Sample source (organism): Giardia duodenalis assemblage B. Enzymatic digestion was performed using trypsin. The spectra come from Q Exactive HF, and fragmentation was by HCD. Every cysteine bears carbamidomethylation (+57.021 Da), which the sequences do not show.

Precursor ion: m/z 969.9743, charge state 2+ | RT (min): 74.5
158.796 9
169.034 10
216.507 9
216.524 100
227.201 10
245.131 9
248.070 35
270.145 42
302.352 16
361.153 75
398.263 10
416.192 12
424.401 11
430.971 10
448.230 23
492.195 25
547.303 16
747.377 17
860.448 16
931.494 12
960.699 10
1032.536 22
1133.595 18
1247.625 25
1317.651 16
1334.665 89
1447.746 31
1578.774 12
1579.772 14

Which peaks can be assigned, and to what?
[(448.230, "y3 +WSR"), (547.303, "y4 +V"), (747.377, "y6 +AE"), (860.448, "y7 +I"), (931.494, "y8 +A"), (1032.536, "y9 +T"), (1133.595, "y10 +T"), (1247.625, "y11 +N"), (1334.665, "y12 +S"), (1447.746, "y13 +I"), (1578.774, "y14 +M"), (248.070, "b2 +SC"), (361.153, "b3 +L"), (492.195, "b4 +M"), (1317.651, "y12-17"), (245.131, "internal LM"), (1579.772, "y14 isotope")]

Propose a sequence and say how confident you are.
SCLMISNTTAIAEVWSR (99%)

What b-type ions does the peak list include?
b2, b3 and b4.

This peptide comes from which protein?
Tubulin alpha chain (QR46_0176, A0A132P0L0), residues 381 to 397.

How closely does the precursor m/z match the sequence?
Theoretical m/z 969.9742; mass error +0.1 ppm.

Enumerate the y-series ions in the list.
y3, y4, y6, y7, y8, y9, y10, y11, y12, y13 and y14.